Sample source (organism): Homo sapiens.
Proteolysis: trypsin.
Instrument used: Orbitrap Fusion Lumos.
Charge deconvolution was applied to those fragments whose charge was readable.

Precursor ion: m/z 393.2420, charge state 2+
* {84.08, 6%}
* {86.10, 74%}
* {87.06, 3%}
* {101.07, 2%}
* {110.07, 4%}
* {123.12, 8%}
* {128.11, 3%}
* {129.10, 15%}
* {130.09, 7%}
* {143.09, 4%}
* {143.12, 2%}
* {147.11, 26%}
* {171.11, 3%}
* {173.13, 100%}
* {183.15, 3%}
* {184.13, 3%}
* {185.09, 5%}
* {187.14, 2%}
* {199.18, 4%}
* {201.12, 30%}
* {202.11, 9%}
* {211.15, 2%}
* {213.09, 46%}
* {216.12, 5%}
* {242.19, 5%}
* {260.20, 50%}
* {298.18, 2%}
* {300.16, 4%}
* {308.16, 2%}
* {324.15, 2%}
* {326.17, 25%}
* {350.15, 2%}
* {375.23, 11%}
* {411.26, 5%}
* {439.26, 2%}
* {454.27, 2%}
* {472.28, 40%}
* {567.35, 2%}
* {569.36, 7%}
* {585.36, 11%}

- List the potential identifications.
  SLIPDIK, 0.99

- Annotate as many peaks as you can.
  84.08: K-NH3 immonium | 86.10: L/I immonium | 129.10: y1-H2O+ | 130.09: y1-NH3+ | 147.11: y1+ | 173.13: a2+ | 183.15: int IP-CO | 185.09: int PD-CO | 201.12: b2+ | 211.15: int IP | 213.09: int PD | 242.19: y2-H2O+ | 260.20: y2+ | 326.17: int IPD | 375.23: y3+ | 411.26: b4+ | 439.26: int LIPD | 454.27: y4-H2O+ | 472.28: y4+ | 567.35: y5-H2O+ | 585.36: y5+

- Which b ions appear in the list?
  b2 and b4.

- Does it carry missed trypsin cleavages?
  None were missed.